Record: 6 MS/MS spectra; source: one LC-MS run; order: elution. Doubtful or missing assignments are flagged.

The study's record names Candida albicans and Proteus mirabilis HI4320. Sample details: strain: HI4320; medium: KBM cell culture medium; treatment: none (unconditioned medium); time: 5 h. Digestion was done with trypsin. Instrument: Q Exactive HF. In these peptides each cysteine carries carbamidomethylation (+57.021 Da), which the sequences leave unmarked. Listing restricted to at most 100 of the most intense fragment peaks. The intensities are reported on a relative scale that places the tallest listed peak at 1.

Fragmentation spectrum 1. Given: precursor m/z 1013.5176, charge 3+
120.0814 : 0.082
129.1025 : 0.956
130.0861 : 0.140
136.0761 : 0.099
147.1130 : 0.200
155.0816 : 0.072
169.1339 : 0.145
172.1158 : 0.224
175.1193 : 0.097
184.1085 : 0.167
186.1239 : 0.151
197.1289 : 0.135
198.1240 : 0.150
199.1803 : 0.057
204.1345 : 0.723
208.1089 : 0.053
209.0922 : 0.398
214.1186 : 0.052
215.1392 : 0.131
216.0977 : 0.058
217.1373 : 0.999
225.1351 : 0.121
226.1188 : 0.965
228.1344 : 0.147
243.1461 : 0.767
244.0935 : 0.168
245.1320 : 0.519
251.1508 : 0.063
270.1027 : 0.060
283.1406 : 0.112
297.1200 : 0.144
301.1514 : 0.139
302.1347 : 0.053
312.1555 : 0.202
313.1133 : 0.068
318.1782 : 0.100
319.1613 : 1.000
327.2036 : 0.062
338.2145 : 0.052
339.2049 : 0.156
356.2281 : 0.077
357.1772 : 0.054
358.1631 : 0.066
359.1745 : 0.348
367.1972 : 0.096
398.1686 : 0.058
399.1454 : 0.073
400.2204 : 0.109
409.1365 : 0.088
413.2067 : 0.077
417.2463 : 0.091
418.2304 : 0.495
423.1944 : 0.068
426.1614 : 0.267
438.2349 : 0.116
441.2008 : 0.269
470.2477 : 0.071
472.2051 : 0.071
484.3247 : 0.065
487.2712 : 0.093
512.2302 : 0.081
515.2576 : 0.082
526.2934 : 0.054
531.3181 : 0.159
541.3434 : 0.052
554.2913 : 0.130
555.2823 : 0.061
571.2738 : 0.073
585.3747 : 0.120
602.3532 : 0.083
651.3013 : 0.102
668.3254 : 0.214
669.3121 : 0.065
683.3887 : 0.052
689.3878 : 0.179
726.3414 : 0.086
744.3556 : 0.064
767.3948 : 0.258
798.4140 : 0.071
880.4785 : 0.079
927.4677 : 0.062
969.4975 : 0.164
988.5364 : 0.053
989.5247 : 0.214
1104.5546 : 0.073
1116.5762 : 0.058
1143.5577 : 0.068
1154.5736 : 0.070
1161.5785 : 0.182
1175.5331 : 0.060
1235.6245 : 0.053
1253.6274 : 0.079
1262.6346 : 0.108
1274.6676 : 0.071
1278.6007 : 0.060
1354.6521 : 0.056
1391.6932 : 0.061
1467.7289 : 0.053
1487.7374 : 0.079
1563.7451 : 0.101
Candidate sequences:
* MLNKPVDELNVITCHLGNGGSVSAIVN(+0.98)GK isolated at M+1 (90%)
Peak assignments: y1-H2O+ at 129.10; y1-NH3+ at 130.09; y1+ at 147.11; y2-H2O+ at 186.12; y2+ at 204.13; a2+ at 217.14; b2+ at 245.13; y3-H2O+ at 301.15; y3-NH3+ at 302.13; PVD internal at 312.16; y3+ at 319.16; LNV internal at 327.20; LNK internal at 356.23; ELN internal at 357.18; DEL internal at 358.16; b3+ at 359.17; TCH internal at 399.15; y4-H2O+ at 400.22; y4+ at 418.23; PVDE internal at 441.20; b4-NH3+ at 470.25; DELN internal at 472.21; b4+ at 487.27; ITCH internal at 512.23; y5+ at 531.32; y6+ at 602.35; PVDELN internal at 668.33; b6+ at 683.39; y7+ at 689.39; b7+ at 798.41; b8+ at 927.47; y11+ at 989.52; y13-NH3+ at 1143.56; b10+ at 1154.57

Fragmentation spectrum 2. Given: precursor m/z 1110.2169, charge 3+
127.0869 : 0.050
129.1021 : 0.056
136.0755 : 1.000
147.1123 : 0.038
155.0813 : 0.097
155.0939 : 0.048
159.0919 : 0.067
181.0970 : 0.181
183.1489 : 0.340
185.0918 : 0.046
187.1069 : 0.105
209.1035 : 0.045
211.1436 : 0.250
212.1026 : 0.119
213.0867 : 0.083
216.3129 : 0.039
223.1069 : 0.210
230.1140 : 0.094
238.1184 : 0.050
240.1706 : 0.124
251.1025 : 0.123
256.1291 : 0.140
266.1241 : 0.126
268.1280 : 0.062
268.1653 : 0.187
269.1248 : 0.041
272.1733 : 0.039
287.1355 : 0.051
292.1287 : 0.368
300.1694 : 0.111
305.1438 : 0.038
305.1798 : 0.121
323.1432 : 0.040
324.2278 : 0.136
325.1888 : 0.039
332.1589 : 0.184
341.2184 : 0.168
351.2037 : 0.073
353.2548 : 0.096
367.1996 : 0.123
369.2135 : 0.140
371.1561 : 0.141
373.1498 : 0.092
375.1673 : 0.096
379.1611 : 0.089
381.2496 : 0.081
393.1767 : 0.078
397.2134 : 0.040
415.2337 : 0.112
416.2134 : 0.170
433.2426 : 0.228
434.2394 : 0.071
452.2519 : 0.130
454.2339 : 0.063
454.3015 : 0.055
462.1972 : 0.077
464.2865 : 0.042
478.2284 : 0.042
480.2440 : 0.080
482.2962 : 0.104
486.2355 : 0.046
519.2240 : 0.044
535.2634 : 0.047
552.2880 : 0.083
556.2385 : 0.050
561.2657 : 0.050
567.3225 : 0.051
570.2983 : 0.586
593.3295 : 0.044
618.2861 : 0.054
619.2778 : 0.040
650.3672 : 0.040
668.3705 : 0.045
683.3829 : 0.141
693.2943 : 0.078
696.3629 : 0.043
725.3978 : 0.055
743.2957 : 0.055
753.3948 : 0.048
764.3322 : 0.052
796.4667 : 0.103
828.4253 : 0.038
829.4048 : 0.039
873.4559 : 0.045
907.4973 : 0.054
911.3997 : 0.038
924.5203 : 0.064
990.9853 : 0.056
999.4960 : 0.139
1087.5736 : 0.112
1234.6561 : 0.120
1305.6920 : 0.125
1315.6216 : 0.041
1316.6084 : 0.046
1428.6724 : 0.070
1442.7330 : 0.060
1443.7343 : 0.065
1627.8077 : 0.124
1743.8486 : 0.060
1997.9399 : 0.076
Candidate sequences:
* VSYQTGPIIWGEPGTN(+0.98)GQHAFYQLIHQGTK (90%)
Peak assignments: y1-H2O+ at 129.10; Y immonium at 136.08; y1+ at 147.11; W immonium at 159.09; b2+ at 187.11; TGP-H2O internal at 238.12; TGP internal at 256.13; GPI internal at 268.17; QTG-H2O internal at 269.12; QTG internal at 287.14; y3+ at 305.18; GQH internal at 323.14; PII internal at 324.23; b3-H2O+ at 332.16; TGPI internal at 369.21; PGTN(+0.98) internal at 371.16; WGE internal at 373.15; YQT-H2O internal at 375.17; SYQ internal at 379.16; GPII internal at 381.25; YQT internal at 393.18; y4-H2O+ at 415.23; y4-NH3+ at 416.21; y4+ at 433.24; b4+ at 478.23; IWGE internal at 486.24; y5-H2O+ at 552.29; PGTN(+0.98)GQ internal at 556.24; b5-H2O+ at 561.27; y5+ at 570.30; b6-H2O+ at 618.29; b6-NH3+ at 619.28; y6+ at 683.38; y7+ at 796.47; b8-H2O+ at 828.43; b8-NH3+ at 829.40; y8-NH3+ at 907.50; y8+ at 924.52; y18-NH3++ at 990.99; y18++ at 999.50; y10+ at 1234.66; y11+ at 1305.69

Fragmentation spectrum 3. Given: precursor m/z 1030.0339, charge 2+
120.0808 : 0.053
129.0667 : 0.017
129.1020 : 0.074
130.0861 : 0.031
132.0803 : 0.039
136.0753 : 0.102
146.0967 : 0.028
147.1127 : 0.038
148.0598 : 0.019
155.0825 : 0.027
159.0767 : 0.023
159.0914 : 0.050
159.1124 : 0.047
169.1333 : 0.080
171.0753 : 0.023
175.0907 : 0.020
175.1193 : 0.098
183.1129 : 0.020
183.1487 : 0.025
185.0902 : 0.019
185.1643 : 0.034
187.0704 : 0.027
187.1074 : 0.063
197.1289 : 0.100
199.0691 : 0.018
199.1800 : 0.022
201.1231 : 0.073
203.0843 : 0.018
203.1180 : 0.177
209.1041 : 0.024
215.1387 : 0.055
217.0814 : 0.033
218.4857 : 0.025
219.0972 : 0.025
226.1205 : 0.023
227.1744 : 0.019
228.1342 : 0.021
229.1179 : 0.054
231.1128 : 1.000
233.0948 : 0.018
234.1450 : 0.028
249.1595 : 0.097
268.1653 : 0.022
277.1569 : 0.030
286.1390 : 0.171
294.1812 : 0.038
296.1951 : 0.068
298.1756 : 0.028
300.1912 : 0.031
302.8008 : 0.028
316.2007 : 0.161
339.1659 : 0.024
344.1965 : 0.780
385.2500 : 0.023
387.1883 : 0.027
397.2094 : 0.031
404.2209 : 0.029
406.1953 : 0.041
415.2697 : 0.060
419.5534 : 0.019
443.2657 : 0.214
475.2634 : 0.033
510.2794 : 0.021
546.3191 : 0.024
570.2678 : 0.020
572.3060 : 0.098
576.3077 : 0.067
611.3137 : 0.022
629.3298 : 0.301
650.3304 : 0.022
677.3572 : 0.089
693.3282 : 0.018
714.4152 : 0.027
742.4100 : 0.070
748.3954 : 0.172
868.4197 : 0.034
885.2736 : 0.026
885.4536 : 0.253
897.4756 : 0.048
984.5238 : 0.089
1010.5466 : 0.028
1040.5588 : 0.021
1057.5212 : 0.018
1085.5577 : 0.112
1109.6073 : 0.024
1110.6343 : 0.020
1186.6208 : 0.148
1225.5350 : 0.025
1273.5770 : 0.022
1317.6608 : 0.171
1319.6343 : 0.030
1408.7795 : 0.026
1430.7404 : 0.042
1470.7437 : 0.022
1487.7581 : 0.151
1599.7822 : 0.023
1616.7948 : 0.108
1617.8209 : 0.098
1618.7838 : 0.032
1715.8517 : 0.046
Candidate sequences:
* (+26.02)-FGIVEGLMTTVHATTATQR (90%)
Peak assignments: F immonium at 120.08; a1+ at 146.10; EG-CO internal at 159.08; y1+ at 175.12; TV-H2O internal at 183.11; EG internal at 187.07; TV internal at 201.12; a2+ at 203.12; HA internal at 209.10; VE internal at 229.12; b2+ at 231.11; MT internal at 233.09; VEG internal at 286.14; a3+ at 316.20; b3+ at 344.20; y3+ at 404.22; a4+ at 415.27; b4+ at 443.27; y4+ at 475.26; b5+ at 572.31; y5+ at 576.31; b6-H2O+ at 611.31; b6+ at 629.33; y12-H2O++ at 650.33; y6+ at 677.36; a7+ at 714.42; b7+ at 742.41; y7+ at 748.40; y8-NH3+ at 868.42; y8+ at 885.45; y9+ at 984.52; b10-H2O+ at 1057.52; y10+ at 1085.56; y11+ at 1186.62; y12+ at 1317.66; y13+ at 1430.74; y14-NH3+ at 1470.74; y14+ at 1487.76; y15-NH3+ at 1599.78; y15+ at 1616.79; y16+ at 1715.85

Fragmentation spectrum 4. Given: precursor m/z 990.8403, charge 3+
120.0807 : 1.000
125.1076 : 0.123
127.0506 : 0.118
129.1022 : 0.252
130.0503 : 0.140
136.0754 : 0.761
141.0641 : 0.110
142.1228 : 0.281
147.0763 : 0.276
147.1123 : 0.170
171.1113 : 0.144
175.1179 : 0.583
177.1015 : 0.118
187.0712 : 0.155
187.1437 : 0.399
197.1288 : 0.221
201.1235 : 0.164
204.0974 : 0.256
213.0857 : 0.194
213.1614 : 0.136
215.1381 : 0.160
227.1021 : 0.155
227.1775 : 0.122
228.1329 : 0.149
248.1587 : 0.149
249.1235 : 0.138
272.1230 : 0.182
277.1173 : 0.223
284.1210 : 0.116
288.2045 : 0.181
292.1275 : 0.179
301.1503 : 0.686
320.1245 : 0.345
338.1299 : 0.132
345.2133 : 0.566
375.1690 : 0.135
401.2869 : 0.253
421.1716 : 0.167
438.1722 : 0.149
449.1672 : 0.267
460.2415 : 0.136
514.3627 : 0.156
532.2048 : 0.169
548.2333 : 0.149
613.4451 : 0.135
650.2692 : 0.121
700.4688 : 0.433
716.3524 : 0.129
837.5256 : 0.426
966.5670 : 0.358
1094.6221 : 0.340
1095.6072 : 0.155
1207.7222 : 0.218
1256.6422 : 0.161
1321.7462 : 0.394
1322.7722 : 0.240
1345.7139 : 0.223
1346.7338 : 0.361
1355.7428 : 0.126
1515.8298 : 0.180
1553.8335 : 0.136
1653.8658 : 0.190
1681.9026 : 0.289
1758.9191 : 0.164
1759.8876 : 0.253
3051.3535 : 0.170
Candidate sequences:
* LTNGFEVSSYIGGEGHNLQEHSVILIR isolated at M+1 (60%)
* LTN(+0.98)GFEVSSYIGGEGHNLQEHSVILIR (40%)
A deamidated peptide is hard to tell from a heavier isotope of the unmodified one.
Peak assignments for the first candidate: F immonium at 120.08; Y immonium at 136.08; IG internal at 171.11; y1+ at 175.12; GE internal at 187.07; a2+ at 187.14; b2-H2O+ at 197.13; b2+ at 215.14; NL internal at 228.13; FE-CO internal at 249.12; FE internal at 277.12; y2+ at 288.20; y3+ at 401.29; EGHN internal at 438.17; y4+ at 514.36; y5+ at 613.45; y6+ at 700.47; y7+ at 837.53; y8+ at 966.57; y9+ at 1094.62; y10+ at 1207.72; y11+ at 1321.75; y13+ at 1515.83; y16+ at 1758.92

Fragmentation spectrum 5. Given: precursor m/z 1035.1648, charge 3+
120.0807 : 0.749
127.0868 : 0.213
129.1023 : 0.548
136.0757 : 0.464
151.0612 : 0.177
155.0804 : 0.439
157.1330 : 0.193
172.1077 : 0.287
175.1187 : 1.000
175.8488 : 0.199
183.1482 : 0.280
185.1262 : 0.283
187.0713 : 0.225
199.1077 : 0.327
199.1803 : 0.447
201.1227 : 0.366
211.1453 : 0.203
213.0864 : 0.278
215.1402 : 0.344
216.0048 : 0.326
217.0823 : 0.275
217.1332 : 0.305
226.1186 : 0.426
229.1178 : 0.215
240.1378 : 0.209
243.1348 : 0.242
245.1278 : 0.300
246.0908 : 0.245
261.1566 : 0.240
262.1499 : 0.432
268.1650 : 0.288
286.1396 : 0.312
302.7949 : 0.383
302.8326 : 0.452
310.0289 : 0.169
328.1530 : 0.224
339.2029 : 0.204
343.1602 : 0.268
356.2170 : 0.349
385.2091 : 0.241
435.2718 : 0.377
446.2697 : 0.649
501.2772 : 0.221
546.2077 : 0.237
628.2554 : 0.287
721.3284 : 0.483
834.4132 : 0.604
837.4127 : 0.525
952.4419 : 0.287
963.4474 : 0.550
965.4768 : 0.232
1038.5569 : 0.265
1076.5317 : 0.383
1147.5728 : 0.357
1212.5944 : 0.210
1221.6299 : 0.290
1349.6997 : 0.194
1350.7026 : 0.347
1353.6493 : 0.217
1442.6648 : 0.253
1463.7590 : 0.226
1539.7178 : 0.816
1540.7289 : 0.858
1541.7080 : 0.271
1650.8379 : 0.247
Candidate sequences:
* LGVDIDNLLCSQPDTGEQALEICDALSR isolated at M+1 (90%)
Peak assignments: y1+ at 175.12; y2-NH3+ at 245.13; y2+ at 262.15; IDN internal at 343.16; LEI internal at 356.22; b4+ at 385.21; y4+ at 446.27; PDTGEQ internal at 628.26; y6+ at 721.33; y7+ at 834.41; y8+ at 963.45; y9+ at 1076.53; y10+ at 1147.57; b14+ at 1540.73

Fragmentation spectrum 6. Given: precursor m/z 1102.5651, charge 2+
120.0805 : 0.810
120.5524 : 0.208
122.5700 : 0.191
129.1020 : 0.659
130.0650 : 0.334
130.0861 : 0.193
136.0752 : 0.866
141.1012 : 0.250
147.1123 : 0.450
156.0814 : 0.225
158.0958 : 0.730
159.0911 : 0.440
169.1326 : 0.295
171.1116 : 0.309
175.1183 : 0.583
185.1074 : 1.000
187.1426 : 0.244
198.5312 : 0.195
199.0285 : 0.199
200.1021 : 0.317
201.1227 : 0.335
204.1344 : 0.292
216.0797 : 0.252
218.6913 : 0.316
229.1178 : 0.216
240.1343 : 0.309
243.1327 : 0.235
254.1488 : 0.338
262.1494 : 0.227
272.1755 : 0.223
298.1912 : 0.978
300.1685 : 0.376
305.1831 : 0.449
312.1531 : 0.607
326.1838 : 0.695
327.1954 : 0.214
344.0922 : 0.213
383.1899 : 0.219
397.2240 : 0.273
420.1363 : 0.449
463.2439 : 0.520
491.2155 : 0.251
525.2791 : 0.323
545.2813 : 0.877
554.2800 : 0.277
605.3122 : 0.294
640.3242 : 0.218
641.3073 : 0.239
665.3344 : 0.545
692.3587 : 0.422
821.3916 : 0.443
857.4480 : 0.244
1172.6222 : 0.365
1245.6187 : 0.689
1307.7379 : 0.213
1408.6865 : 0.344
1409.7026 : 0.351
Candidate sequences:
* (+26.02)-WLAQGTIYPDVIESAASATGK (85%)
Peak assignments: y1-H2O+ at 129.10; y1-NH3+ at 130.09; Y immonium at 136.08; y1+ at 147.11; W immonium at 159.09; a1+ at 185.11; y2+ at 204.13; a2+ at 298.19; y3+ at 305.18; PDV internal at 312.15; b2+ at 326.18; b3+ at 397.22; y5+ at 463.24; b4+ at 525.28; PDVIE internal at 554.28; y7+ at 605.31; PDVIES internal at 641.31; b6-H2O+ at 665.33; y8+ at 692.36; y9+ at 821.39; y13+ at 1245.62; y14+ at 1408.69